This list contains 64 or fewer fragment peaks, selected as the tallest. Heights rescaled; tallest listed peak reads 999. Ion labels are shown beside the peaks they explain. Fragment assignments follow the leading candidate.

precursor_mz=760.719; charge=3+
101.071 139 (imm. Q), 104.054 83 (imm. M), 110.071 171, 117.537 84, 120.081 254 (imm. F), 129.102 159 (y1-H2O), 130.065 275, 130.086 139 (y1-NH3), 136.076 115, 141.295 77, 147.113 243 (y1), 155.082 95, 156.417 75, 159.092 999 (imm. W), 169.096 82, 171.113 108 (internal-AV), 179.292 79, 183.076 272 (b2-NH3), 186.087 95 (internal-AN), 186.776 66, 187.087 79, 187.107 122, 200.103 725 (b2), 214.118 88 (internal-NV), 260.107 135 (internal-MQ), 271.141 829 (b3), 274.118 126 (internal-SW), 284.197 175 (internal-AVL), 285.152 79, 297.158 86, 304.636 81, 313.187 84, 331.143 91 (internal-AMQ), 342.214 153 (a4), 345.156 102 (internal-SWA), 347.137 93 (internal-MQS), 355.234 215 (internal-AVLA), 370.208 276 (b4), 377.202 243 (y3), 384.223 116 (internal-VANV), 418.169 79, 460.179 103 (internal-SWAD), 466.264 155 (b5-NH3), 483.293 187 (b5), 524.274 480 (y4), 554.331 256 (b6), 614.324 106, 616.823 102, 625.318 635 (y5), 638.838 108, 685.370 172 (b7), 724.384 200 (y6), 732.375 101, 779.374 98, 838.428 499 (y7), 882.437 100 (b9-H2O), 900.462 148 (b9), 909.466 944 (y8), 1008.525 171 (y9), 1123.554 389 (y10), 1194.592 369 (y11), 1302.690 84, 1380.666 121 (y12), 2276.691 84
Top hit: AQAVLAMQSWADVANVTFTEK (99%)
Chemical formula: C101H158N26O32S; Share of listed intensity explained: 82%; Bond coverage: 17 of 20; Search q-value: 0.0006; Precursor neutral mass: 2279.135 Da; Residues whose order the peaks leave open: A1-Q2, Q8-S9, T19-E20

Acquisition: Enzyme: trypsin.